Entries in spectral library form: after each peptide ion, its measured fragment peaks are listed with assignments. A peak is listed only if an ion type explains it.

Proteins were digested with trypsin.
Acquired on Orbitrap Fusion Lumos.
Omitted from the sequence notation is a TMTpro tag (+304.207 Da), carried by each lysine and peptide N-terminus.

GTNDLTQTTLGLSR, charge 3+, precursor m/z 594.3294
175.119 = 18% (y1); 230.113 = 5% (int(TQ)); 245.123 = 3% (y2-NH3); 262.150 = 5% (y2); 305.215 = 6% (tag ion);
362.238 = 8% (b1); 375.235 = 6% (y3); 432.256 = 36% (y4); 463.286 = 12% (b2); 545.338 = 17% (y5);
577.329 = 17% (b3); 646.389 = 22% (y6); 675.329 = 4% (b4-NH3); 692.355 = 100% (b4); 729.429 = 5% (y7-H2O);
747.434 = 33% (y7); 805.438 = 21% (b5); 858.471 = 12% (y8-NH3); 875.492 = 19% (y8); 888.476 = 8% (b6-H2O);
906.489 = 8% (b6); 958.529 = 6% (y9-H2O); 976.539 = 14% (y9)
Match confidence: confident

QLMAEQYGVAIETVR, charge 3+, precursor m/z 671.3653
136.075 = 54% (imm Y); 175.118 = 20% (y1); 185.128 = 19% (int(AI)); 201.087 = 19% (int(AE)); 305.213 = 13% (tag ion);
375.233 = 21% (y3); 433.272 = 57% (b1); 504.277 = 30% (y4); 518.360 = 14% (a2); 546.356 = 91% (b2);
617.360 = 25% (y5); 677.398 = 68% (b3); 688.396 = 87% (y6); 748.432 = 76% (b4); 787.464 = 21% (y7);
844.487 = 100% (y8); 877.476 = 56% (b5); 1005.533 = 32% (b6); 1007.549 = 59% (y9); 1118.573 = 14% (y10-NH3)
Match confidence: confident